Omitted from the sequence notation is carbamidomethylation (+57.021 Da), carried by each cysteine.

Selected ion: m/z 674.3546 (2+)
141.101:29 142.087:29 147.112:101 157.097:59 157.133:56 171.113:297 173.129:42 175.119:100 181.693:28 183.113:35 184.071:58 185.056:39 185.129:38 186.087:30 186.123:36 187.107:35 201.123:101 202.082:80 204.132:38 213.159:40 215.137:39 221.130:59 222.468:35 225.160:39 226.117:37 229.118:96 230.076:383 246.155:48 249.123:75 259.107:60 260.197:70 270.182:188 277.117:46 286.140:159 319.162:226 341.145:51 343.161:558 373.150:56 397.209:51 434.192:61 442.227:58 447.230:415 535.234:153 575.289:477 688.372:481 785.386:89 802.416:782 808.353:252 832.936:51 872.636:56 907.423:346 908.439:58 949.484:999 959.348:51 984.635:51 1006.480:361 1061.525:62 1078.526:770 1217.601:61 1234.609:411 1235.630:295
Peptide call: LGVEFNLQSNAR
Conf.: 50%
Other candidates: IGVEFNLQSNAR - 50%
The I/L forms fit the peaks equally well.
Peak identities (first sequence):
int(GV)	157.10
b2	171.11
y1	175.12
int(SN-H2O)	184.07
int(NA)	186.09
int(VE-CO)	201.12
int(SN)	202.08
int(VE)	229.12
y2	246.16
int(EF-CO)	249.12
int(EF-H2O)	259.11
b3	270.18
int(EF)	277.12
int(GVE)	286.14
y4	447.23
y5	575.29
y6	688.37
y7-NH3	785.39
y7	802.42
y8	949.48
y9	1078.53
y11-NH3	1217.60
y11	1234.61

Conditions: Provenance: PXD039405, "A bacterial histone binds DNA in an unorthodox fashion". Experimental condition: organism: Bdellovibrio bacteriovorus; material: cells; extract: whole cell extract; method: Q Exactive, HCD, 120 min gradient. The protein sample was treated with trypsin for digestion. Precursor fragmentation: HCD.